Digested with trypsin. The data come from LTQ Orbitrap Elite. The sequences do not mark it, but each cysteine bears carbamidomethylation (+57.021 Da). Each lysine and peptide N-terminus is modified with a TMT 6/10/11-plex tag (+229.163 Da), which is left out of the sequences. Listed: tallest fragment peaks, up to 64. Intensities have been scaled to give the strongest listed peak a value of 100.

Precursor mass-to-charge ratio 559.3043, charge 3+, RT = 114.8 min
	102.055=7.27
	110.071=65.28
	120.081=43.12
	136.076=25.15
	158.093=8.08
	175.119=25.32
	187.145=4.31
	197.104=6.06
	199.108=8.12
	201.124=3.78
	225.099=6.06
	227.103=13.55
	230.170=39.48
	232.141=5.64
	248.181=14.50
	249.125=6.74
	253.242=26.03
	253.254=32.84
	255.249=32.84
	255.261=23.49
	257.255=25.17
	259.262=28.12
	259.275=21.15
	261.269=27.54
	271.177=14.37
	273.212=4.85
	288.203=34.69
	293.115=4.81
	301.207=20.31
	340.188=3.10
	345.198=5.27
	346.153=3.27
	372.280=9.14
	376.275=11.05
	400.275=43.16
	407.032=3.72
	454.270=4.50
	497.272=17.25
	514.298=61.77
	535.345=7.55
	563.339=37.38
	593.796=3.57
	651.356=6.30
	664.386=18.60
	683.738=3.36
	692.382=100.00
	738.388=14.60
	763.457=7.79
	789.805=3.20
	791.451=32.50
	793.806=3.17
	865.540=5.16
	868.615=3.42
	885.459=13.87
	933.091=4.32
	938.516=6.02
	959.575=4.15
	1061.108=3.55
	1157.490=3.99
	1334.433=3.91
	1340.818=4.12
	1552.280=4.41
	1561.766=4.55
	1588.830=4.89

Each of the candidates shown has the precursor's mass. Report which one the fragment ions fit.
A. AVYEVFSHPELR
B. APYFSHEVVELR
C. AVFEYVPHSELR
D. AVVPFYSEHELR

It's A: AVYEVFSHPELR.

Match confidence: 0.99
Peak identities: b4 at 692.382, H immonium at 110.071, y4 at 514.298, b2 at 400.275, F immonium at 120.081, whole tag at 230.170, b3 at 563.339, y2 at 288.203, b5 at 791.451, y1 at 175.119, Y immonium at 136.076, b1 at 301.207, a4 at 664.386, y4-NH3 at 497.272, y6 at 738.388, y2-NH3 at 271.177, y7 at 885.459, int(PE) at 227.103, a2 at 372.280, int(PE-CO) at 199.108, y1-NH3 at 158.093, a5 at 763.457, a3 at 535.345, E immonium at 102.055, y5 at 651.356, int(SH-CO) at 197.104, int(SH) at 225.099, b6 at 938.516, a1 at 273.212, int(YE) at 293.115, int(PEL) at 340.188